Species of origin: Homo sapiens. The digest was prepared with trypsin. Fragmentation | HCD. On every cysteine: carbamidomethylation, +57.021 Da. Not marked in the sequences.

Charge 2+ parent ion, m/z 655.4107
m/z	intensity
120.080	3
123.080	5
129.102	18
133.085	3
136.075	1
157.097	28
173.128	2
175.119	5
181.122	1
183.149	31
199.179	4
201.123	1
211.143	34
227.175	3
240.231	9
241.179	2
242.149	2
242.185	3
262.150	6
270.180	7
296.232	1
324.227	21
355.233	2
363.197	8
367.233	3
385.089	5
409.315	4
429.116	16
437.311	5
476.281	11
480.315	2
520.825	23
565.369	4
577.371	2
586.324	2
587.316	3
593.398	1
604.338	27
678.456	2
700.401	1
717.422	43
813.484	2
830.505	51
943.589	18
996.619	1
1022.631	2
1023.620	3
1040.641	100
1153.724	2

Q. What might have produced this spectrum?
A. [Carbamyl]-LIPLLLQLTSR
Probability: 99%

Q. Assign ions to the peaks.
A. {"175.119": "y1+ +R", "262.150": "y2+ +S", "363.197": "y3+ +T", "476.281": "y4+ +L", "604.338": "y5+ +Q", "717.422": "y6+ +L", "830.505": "y7+ +L", "943.589": "y8+ +L", "1040.641": "y9+ +P", "520.825": "y9++", "1153.724": "y10+ +I", "577.371": "y10++", "157.097": "b1+ +[Carbamyl]-L", "270.180": "b2+ +I", "367.233": "b3+ +P", "480.315": "b4+ +L", "593.398": "b5+ +L", "586.324": "y5-H2O+", "587.316": "y5-NH3+", "700.401": "y6-NH3+", "813.484": "y7-NH3+", "1022.631": "y9-H2O+", "1023.620": "y9-NH3+", "129.102": "a1+", "242.185": "a2+", "183.149": "IP-CO internal", "199.179": "LL-CO internal", "211.143": "IP internal", "227.175": "LL internal", "242.149": "LQ internal", "324.227": "IPL internal", "355.233": "LLQ internal", "437.311": "IPLL internal", "565.369": "PLLLQ internal", "678.456": "PLLLQL internal"}